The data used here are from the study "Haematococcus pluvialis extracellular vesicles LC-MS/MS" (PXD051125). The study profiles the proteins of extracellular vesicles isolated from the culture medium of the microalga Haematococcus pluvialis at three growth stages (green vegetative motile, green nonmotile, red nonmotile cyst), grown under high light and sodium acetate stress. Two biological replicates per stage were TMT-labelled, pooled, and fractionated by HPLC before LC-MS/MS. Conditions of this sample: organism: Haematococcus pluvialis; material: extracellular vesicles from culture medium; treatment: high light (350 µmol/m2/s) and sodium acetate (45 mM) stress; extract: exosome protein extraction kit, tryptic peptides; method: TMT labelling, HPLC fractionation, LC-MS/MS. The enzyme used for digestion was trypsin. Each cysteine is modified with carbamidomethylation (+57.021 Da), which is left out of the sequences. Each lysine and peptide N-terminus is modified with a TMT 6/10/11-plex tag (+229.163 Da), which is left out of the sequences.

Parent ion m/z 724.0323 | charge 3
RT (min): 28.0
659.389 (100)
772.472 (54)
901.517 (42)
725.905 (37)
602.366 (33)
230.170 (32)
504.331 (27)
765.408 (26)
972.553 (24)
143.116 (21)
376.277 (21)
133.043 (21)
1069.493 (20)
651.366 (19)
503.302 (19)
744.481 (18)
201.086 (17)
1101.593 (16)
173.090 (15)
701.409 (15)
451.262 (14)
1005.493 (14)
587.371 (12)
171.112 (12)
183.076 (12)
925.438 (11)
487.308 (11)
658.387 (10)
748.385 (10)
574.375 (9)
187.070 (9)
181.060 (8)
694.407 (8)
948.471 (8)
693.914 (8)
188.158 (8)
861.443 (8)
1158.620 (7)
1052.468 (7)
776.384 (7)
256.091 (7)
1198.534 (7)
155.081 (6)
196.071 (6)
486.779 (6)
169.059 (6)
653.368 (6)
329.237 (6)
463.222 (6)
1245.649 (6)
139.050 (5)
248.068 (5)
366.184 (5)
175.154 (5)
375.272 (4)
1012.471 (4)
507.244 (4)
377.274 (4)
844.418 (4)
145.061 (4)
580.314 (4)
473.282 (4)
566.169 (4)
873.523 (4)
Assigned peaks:
376.28  y1 +K
504.33  y2 +Q
651.37  y3 +M[Oxidation]
765.41  y4 +N
925.44  y5 +C
463.22  y5^2
1012.47  y6 +S
1069.49  y7 +G
1198.53  y8 +E
329.24  b1 +V
503.30  b3 +SS
602.37  b4 +V
659.39  b5 +G
772.47  b6 +I
901.52  b7 +E
972.55  b8 +A
1101.59  b9 +E
1158.62  b10 +G
1245.65  b11 +S
487.31  y2-17
587.37  y3-64
701.41  y4-64
748.39  y4-17
861.44  y5-64
948.47  y6-64
1005.49  y7-64
1052.47  y7-17
574.38  a4
744.48  a6
873.52  a7
143.12  int. GI-28
145.06  int. GS
169.06  int. EG-18
171.11  int. GI
173.09  int. EA-28
183.08  int. EA-18
187.07  int. EG
201.09  int. EA
248.07  int. SC
133.04  Imm-C(cam)
230.17  intact tag
Peptide call: VSSVGIEAEGSCNM[Oxidation]QK
How sure: 99%
Close rivals: nothing close
Modified residues: oxidation on M14
Monoisotopic mass: 2169.0811 Da
Bonds covered: 14 of 15
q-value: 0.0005